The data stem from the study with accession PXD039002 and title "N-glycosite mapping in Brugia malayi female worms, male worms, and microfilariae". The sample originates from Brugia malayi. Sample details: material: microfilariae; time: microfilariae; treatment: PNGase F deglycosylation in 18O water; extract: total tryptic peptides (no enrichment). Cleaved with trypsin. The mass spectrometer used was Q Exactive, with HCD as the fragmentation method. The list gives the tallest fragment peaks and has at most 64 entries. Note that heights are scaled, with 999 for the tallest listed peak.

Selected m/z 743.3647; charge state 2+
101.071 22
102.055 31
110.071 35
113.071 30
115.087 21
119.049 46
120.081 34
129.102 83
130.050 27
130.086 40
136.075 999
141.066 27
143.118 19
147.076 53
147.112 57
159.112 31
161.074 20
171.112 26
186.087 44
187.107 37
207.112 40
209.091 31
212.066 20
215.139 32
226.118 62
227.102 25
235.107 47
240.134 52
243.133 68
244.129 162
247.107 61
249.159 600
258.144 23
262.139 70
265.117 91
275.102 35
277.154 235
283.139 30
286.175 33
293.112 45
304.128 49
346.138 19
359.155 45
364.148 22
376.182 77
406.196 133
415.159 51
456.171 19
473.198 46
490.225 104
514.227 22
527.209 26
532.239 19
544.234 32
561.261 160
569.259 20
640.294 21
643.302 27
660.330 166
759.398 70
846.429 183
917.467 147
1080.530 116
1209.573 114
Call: YLEYASVVANNDK [0.99]
Modifications: none | Precursor error: +0.1 ppm | Share of listed intensity explained: 87% | Cleavages seen: 11 of 12 | Species: Brugia malayi | Order not fixed by the main ion series: Y1-L2
Peak assignments: 102.055 E immonium; 129.102 y_1-H2O; 130.086 y_1-NH3; 136.075 Y immonium; 143.118 internal VA-CO; 147.112 y_1; 159.112 internal SV-CO; 171.112 internal VA; 186.087 internal AN; 187.107 internal SV; 207.112 internal YA-CO; 215.139 internal LE-CO; 235.107 internal YA; 240.134 internal ASV-H2O; 243.133 internal LE; 244.129 y_2-H2O; 249.159 a_2; 258.144 internal ASV; 262.139 y_2; 265.117 internal EY-CO; 275.102 internal EY-H2O; 277.154 b_2; 286.175 internal SVV; 293.112 internal EY; 346.138 internal EYA-H2O; 359.155 y_3-NH3; 364.148 internal EYA; 376.182 y_3; 406.196 b_3; 415.159 internal ANND; 473.198 y_4-NH3; 490.225 y_4; 544.234 y_5-NH3; 561.261 y_5; 569.259 b_4; 640.294 b_5; 643.302 y_6-NH3; 660.330 y_6; 759.398 y_7; 846.429 y_8; 917.467 y_9; 1080.530 y_10; 1209.573 y_11